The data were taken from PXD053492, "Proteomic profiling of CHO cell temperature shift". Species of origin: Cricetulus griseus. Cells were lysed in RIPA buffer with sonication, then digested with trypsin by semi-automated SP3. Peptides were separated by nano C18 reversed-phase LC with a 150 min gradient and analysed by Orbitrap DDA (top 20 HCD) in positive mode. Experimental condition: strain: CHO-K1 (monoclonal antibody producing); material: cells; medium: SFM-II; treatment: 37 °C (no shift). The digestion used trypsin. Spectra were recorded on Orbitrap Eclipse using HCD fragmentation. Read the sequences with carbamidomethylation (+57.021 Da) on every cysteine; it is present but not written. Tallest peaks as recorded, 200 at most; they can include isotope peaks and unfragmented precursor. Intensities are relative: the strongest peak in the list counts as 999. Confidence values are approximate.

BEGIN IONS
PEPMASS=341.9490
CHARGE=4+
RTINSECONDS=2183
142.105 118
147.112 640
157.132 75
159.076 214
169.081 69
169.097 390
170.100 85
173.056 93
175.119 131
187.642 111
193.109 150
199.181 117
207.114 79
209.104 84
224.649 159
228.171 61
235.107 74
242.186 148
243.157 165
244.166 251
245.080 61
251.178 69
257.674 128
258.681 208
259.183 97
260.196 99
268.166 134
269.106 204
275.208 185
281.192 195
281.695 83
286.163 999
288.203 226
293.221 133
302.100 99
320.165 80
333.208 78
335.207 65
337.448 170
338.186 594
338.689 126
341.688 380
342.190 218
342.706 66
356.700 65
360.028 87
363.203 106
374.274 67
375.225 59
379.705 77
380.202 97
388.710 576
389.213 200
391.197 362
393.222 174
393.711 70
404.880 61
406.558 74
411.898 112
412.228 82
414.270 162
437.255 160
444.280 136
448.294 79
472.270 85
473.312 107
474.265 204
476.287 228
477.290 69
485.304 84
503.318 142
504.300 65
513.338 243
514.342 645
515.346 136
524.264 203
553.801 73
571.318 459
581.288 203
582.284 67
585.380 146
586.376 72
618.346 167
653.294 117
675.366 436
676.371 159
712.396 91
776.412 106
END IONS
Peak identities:
  147.112 y_1
  275.208 y_2
  374.274 y_3
  187.642 y_3++
  503.318 y_4
  618.346 y_5
  675.366 y_6
  338.186 y_6++
  776.412 y_7
  388.710 y_7++
  242.186 b_2
  476.287 b_4
  485.304 y_4-H2O
  243.157 y_4-H2O++
  379.705 y_7-H2O++
  380.202 y_7-NH3++
  448.294 a_4
  337.448 parent-H2O++++
  302.100 int GDE
  363.203 int KYA
  338.689 y_6++ iso1
  389.213 y_7++ iso1
  477.290 b_4 iso1
  676.371 y_6 iso1
Putative IDs: {"LKYALTGDEVKK": "tentative, 50%", "IKYALTGDEVKK": "tentative, 50%"}
Leucine and isoleucine cannot be told apart here.
Measured neutral mass: 1363.767 Da